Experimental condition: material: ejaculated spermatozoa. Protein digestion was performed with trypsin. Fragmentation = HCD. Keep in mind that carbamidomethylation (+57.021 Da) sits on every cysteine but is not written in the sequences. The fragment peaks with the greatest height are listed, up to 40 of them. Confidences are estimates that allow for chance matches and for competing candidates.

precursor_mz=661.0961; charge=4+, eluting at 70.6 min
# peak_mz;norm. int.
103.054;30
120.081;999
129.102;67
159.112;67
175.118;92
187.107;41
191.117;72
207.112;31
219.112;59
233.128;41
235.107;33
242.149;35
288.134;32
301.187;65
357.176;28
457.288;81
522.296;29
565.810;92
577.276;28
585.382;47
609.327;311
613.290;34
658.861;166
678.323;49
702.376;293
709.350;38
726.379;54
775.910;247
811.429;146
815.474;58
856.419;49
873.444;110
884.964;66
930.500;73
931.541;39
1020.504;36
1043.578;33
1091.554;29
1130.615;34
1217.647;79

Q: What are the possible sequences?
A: AGLQNELFFAFSVSSLDTEKGPKR, 99%

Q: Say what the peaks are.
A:
120.081  immonium F
159.112  SV-CO internal
175.118  y1
187.107  SV internal
191.117  FA-CO internal
207.112  FS-CO internal
219.112  FA internal
235.107  FS internal
242.149  b3
357.176  NEL internal
457.288  y4
522.296  y9²⁺
565.810  y10²⁺
585.382  y5
609.327  y11²⁺
613.290  b6
658.861  y12²⁺
702.376  y13²⁺
709.350  b7-NH3
726.379  b7
775.910  y14²⁺
811.429  y15²⁺
815.474  y7
856.419  b8-NH3
873.444  b8
884.964  y16²⁺
930.500  y8
1020.504  b9
1043.578  y9
1091.554  b10
1130.615  y10
1217.647  y11

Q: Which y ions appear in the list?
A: y1, y4, y5, y7, y8, y9, y10, y11, y12, y13, y14, y15 and y16.